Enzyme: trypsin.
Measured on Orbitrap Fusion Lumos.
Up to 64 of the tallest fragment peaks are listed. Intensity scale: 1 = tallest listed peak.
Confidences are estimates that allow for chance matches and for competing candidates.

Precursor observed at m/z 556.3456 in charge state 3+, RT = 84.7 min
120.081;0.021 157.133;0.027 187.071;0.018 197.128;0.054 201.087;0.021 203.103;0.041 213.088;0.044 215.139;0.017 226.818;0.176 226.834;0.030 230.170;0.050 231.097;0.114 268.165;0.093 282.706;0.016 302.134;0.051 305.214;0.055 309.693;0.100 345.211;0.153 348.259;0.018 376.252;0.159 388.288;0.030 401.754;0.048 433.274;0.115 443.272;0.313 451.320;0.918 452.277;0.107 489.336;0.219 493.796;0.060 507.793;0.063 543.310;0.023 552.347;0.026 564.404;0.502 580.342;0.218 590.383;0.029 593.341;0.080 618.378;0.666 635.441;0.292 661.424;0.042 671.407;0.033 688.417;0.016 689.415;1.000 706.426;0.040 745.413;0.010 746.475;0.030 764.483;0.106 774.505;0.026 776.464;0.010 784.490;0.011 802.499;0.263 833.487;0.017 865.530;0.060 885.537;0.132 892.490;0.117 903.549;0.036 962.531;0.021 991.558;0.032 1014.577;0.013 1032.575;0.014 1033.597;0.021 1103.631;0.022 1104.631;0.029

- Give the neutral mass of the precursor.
  Applying (m/z − 1.00728) × 3 yields 1666.015 Da.

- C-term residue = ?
  Lysine, symbol K.

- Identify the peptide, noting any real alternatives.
  1. (tmtpro)-AIEALTEAIK(tmtpro) - confident, 99%

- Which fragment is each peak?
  {"internal LT-18": 197.13, "internal EA": 201.09, "internal TE-28": 203.10, "internal TE-18": 213.09, "internal LT": 215.14, "internal TE": 231.10, "y2(2+)": 282.71, "internal TEA": 302.13, "tag ion": 305.21, "a1": 348.26, "b1": 376.25, "y5(2+)": 433.27, "y1": 451.32, "b2": 489.34, "y2": 564.40, "a3": 590.38, "b3": 618.38, "y3": 635.44, "a4": 661.42, "b4-18": 671.41, "b4": 689.42, "y4-18": 746.48, "y4": 764.48, "a5": 774.51, "b5-18": 784.49, "b5": 802.50, "y5": 865.53, "b6-18": 885.54, "b6": 903.55, "b7-18": 1014.58, "b8": 1103.63, "b8+i": 1104.63}
Probable co-eluting peptide: (tmtpro)-QFPVGEIYALAR [z=3] - b2 580.34, y5 593.34, y6 706.43, b4 776.46, b5 833.49, y8 892.49, b6 962.53, y9 991.56